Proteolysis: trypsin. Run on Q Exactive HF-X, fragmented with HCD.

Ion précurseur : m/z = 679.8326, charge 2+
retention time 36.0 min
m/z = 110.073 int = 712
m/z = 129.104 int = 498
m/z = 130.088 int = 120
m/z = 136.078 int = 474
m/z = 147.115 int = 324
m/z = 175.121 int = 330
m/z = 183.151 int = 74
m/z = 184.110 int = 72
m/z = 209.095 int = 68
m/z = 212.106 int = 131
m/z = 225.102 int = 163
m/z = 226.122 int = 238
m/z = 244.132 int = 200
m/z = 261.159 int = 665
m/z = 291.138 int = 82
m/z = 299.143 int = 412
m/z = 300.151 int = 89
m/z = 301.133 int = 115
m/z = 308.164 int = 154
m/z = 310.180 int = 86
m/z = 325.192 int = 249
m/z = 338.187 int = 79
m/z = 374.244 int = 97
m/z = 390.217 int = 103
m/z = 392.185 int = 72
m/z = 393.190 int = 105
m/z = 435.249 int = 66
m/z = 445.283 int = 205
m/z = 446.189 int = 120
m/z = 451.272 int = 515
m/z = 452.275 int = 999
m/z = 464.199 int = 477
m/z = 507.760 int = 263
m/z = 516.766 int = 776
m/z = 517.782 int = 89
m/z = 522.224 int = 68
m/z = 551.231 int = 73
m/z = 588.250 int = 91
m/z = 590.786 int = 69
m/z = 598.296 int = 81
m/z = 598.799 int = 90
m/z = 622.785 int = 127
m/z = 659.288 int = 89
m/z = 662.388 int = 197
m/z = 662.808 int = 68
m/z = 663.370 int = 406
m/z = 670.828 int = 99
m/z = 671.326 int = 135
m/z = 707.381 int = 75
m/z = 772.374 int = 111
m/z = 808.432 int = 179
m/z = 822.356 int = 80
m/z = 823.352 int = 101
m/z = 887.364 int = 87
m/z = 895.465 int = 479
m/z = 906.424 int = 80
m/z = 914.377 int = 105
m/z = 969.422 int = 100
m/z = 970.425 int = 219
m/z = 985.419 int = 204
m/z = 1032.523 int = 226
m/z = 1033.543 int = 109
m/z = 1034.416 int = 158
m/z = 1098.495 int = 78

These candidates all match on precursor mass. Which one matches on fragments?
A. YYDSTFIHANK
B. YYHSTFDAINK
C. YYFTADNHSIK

Option: B; peptide: YYHSTFDAINK. How many b and y ions does each candidate match? 6 for A, 15 for B and 4 for C.

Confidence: very strong, 99%
Matched peaks:
H immonium	110.073
y1-H2O	129.104
y1-NH3	130.088
Y immonium	136.078
y1	147.115
HS internal	225.102
y2-NH3	244.132
y2	261.159
a2	299.143
YH internal	301.133
y3	374.244
y4	445.283
b3-H2O	446.189
b3	464.199
y9-H2O++	507.760
y9++	516.766
b4	551.231
y10++	598.296
y10++ isotope	598.799
p-H2O++	670.828
p-H2O++ isotope	671.326
y6	707.381
y7	808.432
y8	895.465
b7	914.377
b8	985.419
y9	1032.523
b9	1098.495